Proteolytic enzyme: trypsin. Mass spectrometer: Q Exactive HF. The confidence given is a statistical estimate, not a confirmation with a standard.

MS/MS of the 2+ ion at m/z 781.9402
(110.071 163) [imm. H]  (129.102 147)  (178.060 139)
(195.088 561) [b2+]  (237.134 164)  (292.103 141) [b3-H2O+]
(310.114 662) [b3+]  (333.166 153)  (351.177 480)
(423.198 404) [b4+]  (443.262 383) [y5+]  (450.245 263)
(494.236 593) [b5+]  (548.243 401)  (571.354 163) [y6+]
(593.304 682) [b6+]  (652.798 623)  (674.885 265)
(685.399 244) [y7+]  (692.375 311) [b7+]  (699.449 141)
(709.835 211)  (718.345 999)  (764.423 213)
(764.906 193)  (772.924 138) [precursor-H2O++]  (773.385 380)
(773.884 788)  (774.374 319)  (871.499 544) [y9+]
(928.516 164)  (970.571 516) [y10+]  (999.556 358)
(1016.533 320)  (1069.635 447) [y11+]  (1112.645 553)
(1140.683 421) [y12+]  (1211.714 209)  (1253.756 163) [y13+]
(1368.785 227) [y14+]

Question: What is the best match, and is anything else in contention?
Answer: GHDLAVVSVNKPAGKA
Estimated confidence: 99%

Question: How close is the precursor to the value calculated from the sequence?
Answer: Theoretical m/z = 781.9361, thus error = +5.2 ppm.

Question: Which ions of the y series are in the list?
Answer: y5, y6, y7, y9, y10, y11, y12, y13 and y14.

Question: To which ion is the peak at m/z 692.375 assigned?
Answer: The peak at m/z 692.375 belongs to b7+, i.e. the first 7 residues (GHDLAVV), charge 1+.